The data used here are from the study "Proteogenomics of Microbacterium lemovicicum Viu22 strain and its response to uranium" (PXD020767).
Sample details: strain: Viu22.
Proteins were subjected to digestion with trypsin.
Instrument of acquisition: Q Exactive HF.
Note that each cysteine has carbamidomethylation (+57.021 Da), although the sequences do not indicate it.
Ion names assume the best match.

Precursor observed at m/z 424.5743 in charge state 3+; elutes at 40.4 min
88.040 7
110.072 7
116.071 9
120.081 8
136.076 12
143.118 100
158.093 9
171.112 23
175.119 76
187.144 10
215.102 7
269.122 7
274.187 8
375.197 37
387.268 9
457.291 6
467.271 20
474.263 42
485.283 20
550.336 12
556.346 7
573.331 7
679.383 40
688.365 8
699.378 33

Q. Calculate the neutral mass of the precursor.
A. Result 1270.701 Da; calc: (m/z − 1.00728) × 3.

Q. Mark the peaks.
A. 175.119 = y1+; 375.197 = y3+; 474.263 = y4+; 573.331 = y5+; 688.365 = y6+; 485.283 = b5+; 699.378 = b7+; 158.093 = y1-NH3+; 467.271 = b5-H2O+; 457.291 = a5+; 143.118 = GL-CO internal; 171.112 = GL internal; 215.102 = VD internal; 88.040 = immonium D

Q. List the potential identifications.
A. RAGLSVDVVAER, 99%

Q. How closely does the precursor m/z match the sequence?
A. Error +1.4 ppm vs. calculated m/z 424.5737.